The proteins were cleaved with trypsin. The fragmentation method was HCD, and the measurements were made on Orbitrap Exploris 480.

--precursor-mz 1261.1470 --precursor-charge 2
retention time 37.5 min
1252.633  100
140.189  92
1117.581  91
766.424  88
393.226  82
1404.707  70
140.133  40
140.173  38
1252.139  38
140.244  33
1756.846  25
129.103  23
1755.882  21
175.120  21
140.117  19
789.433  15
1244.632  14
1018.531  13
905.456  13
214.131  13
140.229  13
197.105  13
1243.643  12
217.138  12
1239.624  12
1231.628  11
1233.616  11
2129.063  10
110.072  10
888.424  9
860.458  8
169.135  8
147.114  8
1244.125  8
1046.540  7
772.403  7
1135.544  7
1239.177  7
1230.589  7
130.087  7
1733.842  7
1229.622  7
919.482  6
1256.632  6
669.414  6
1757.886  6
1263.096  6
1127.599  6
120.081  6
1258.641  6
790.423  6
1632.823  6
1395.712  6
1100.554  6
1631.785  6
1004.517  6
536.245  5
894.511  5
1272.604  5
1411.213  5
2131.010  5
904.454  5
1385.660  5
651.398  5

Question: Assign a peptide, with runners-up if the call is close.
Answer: GRPVLQDKTMYDAWAPALDAFR
ID confidence: 99%

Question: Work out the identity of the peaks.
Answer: {"120.081": "immonium F", "175.120": "y_1", "197.105": "b_2-NH3", "214.131": "b_2", "393.226": "y_3", "651.398": "b_6", "766.424": "b_7", "772.403": "y_7-NH3", "789.433": "y_7", "860.458": "y_8", "894.511": "b_8", "1046.540": "y_9", "1100.554": "b_20²⁺", "1117.581": "y_10", "1252.139": "precursor-H2O²⁺", "1252.633": "precursor-NH3²⁺", "1404.707": "b_12", "1755.882": "y_15", "2129.063": "b_19"}

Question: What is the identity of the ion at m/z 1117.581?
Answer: m/z 1117.581 corresponds to y_10, i.e. the last 10 residues (AWAPALDAFR), charge 1+.

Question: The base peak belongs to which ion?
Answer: m/z 1252.633 is assigned as precursor-NH3²⁺, that is, the whole peptide after loss of ammonia.